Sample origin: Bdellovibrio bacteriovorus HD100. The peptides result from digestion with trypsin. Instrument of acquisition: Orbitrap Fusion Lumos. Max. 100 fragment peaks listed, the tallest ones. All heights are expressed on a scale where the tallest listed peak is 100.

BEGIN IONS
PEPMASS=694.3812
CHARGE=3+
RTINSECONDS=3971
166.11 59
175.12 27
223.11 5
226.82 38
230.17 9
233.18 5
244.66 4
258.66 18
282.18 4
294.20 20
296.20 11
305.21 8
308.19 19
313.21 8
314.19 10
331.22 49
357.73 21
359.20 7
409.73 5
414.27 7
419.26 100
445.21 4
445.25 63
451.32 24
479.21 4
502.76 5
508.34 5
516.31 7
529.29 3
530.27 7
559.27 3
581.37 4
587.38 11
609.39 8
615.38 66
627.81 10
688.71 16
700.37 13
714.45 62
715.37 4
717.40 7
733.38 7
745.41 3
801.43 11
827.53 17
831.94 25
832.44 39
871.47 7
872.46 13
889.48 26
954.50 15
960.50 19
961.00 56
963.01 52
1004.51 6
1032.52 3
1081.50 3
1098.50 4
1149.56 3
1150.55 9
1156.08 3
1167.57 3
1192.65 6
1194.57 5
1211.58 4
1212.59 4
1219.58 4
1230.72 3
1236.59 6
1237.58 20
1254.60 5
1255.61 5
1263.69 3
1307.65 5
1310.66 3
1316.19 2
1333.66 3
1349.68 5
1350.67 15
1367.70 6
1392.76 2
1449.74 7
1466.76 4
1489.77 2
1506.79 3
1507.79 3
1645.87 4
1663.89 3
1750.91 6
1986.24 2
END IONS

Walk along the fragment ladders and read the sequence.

Neutral mass 2080.122 Da (precursor m/z 694.3812, 3+).

y ladder, starting at 19.018 for water plus a proton, read from the C-terminus:
y1 175.12: +156.10 = R
y2 331.22: +156.10 = R
y? 717.40: +386.18 = a gap, left open
y? 889.48: +172.08 = a gap consistent with A + T
y? 1004.51: +115.03 = D
y? 1167.57: +163.06 = Y
y? 1254.60: +87.03 = S
y? 1367.70: +113.10 = L/I
y? 1466.76: +99.06 = V
From the final y ion to the full peptide (MH+): 614.37 = a gap, left open

With a proton (1.007) as the starting point, the b ladder from the N-terminus reads:
b1 419.26: +418.25 = N with the terminal +304.21
b2 516.31: +97.05 = P
b3 615.38: +99.07 = V
b4 714.45: +99.07 = V
b5 827.53: +113.08 = L/I
b? 1192.65: +365.12 = a gap, left open
b? 1263.69: +71.04 = A
b? 1750.91: +487.22 = a gap, left open
Between the last b ion and the whole peptide (MH+ - H2O): 312.21 = maybe R + R

Across the two ladders, b 1263.69 to the complement of y 717.40: 101.05 = T

So far the sequence reads [TMTpro]-NPVVLSYDAT<gap 386.18>RR, with masses in place of the unread parts. L = Leu or Ile.

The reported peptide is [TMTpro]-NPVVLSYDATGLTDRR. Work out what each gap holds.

The gap of 386.18 is GLTD, calculated 386.180.
The peptide's calculated mass is 2080.124 Da.

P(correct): 0.99
Peak identities: 166.11 [y2²⁺]; 175.12 [y1]; 296.20 [int. PVV]; 305.21 [whole tag]; 313.21 [y2-H2O]; 314.19 [y2-NH3]; 331.22 [y2]; 359.20 [y6²⁺]; 409.73 [y7²⁺]; 419.26 [b1]; 445.25 [y8²⁺]; 479.21 [int. LSYD]; 502.76 [y9²⁺]; 516.31 [b2]; 529.29 [y4-H2O]; 530.27 [y4-NH3]; 587.38 [a3]; 615.38 [b3]; 627.81 [y11²⁺]; 688.71 [parent-NH3³⁺]; 700.37 [y6-NH3]; 714.45 [b4]; 717.40 [y6]; 801.43 [y7-NH3]; 827.53 [b5]; 831.94 [y15²⁺]; 832.44 [y15²⁺ M+1]; 871.47 [y8-H2O]; 872.46 [y8-NH3]; 889.48 [y8]; 1004.51 [y9]; 1149.56 [y10-H2O]; 1150.55 [y10-NH3]; 1167.57 [y10]; 1192.65 [b8]; 1236.59 [y11-H2O]; 1237.58 [y11-NH3]; 1254.60 [y11]; 1255.61 [y11 M+1]; 1263.69 [b9]; 1349.68 [y12-H2O]; 1350.67 [y12-NH3]; 1367.70 [y12]; 1449.74 [y13-NH3]; 1466.76 [y13]; 1750.91 [b14]